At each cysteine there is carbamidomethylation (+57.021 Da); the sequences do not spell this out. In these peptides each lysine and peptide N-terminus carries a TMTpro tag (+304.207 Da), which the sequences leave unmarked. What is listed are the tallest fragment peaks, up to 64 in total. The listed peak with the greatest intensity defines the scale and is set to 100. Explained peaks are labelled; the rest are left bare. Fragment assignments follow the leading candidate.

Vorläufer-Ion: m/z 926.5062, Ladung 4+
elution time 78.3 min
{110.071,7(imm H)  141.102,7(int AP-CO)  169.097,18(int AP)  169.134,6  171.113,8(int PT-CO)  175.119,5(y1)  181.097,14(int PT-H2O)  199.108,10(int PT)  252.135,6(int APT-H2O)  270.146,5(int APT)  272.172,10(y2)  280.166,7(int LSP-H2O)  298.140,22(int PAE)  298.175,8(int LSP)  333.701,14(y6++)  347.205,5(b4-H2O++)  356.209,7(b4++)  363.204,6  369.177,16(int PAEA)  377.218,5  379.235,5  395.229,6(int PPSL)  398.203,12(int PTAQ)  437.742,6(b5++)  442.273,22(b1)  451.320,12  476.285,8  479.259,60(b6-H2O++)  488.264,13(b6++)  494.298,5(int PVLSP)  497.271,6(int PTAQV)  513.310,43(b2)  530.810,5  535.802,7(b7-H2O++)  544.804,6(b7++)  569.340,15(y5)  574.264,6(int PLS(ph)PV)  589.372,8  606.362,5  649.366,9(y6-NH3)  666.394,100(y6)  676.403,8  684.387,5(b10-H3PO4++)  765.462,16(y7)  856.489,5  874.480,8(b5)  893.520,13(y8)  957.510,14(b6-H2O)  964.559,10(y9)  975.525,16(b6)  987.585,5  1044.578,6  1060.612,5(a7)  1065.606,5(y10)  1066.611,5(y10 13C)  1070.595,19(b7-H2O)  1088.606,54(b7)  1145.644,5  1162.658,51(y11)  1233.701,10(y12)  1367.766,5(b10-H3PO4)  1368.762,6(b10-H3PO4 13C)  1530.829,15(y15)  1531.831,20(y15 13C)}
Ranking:
- HAPTYTIPLS(ph)PVLSPTLPAEAPTAQVPPSLPR, probability 0.95
- HAPTYTIPLSPVLS(ph)PTLPAEAPTAQVPPSLPR, probability 0.05
Positional isomers that this scan does not fully resolve.
Modified residues: phosphorylation on S10
Molecular formula: C161[13C]7H270N39[15N]2O50P
Bond coverage: 17 of 31
Species: Homo sapiens
Order not fixed by the main ion series: P3-T4, P8-L17, P18-E20, P28-L30

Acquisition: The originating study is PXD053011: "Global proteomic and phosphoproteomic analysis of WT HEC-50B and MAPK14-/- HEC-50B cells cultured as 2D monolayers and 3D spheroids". The specimen is from Homo sapiens. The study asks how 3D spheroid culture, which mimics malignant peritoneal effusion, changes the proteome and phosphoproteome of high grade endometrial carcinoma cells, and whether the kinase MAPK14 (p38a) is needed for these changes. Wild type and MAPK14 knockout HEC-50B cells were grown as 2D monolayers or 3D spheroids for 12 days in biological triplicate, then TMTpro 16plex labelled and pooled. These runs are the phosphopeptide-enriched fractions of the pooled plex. Conditions of this sample: strain: HEC-50B; material: cells; time: 12 days culture; extract: phosphopeptides (Fe-NTA enrichment); mixed conditions: wild type and MAPK14 knockout, 2D monolayer and 3D spheroid; fraction: 4. The proteins had been digested by trypsin. Spectra from Orbitrap Exploris 480, fragmentation method HCD.